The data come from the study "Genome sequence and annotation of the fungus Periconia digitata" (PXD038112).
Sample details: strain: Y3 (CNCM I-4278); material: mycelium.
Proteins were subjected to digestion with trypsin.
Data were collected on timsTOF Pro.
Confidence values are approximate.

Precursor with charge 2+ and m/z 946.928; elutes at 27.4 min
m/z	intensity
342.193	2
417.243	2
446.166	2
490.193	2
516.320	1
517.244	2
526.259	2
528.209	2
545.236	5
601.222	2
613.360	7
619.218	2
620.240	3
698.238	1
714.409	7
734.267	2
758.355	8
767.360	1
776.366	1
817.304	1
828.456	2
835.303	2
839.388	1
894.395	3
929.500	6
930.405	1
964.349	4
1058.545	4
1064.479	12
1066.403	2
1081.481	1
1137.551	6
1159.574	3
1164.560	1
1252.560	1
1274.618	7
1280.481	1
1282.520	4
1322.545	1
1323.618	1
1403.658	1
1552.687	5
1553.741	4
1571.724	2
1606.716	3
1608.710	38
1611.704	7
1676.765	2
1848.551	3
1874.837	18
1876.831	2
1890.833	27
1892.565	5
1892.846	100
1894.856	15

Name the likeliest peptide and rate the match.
{"TDSWEDTETNTPVLER": "99%"}

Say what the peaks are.
417.243 is y3; 490.193 is b4; 516.320 is y4; 601.222 is b5-H2O; 613.360 is y5; 714.409 is y6; 734.267 is b6; 817.304 is b7-H2O; 828.456 is y7; 835.303 is b7; 929.500 is y8; 964.349 is b8; 1058.545 is y9; 1159.574 is y10; 1274.618 is y11; 1280.481 is b11; 1403.658 is y12; 1571.724 is y13-H2O; 1676.765 is y14; 1892.846 is p

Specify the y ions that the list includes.
y3, y4, y5, y6, y7, y8, y9, y10, y11, y12 and y14.

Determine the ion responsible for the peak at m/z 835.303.
The ion b7 accounts for m/z 835.303: the first 7 residues (TDSWEDT), charge 1+.